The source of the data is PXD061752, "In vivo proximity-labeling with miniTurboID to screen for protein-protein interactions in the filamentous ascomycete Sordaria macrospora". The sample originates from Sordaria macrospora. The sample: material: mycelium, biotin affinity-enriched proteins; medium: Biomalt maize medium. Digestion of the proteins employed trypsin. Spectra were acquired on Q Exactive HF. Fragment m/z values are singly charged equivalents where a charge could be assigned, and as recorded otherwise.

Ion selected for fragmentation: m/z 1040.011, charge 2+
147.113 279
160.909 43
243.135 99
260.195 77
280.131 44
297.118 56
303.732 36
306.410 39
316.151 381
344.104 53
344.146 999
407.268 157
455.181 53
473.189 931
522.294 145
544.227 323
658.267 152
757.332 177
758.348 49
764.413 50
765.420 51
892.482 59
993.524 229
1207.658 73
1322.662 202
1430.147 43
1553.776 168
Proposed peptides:
1. (+27.99)-SDLEANVDTLTQEIDFLK (high)
Modifications: formylation on the N-terminus | Theoretical neutral mass: 2078.0055 Da | Explained intensity: 88% | Cleavages seen: 13 of 17 | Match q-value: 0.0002 | Neutral mass: 2078.007 Da | Order not fixed by the main ion series: S1-L3, T9-L10, E13-I14
Marked peaks:
- y1+, 147.113
- y2+, 260.195
- y3+, 407.268
- y4+, 522.294
- y6+, 764.413
- y7+, 892.482
- y8+, 993.524
- y10+, 1207.658
- y11+, 1322.662
- b3+, 344.146
- b4+, 473.189
- b5+, 544.227
- b6+, 658.267
- b7+, 757.332
- b4-H2O+, 455.181
- a3+, 316.151
- int(LE), 243.135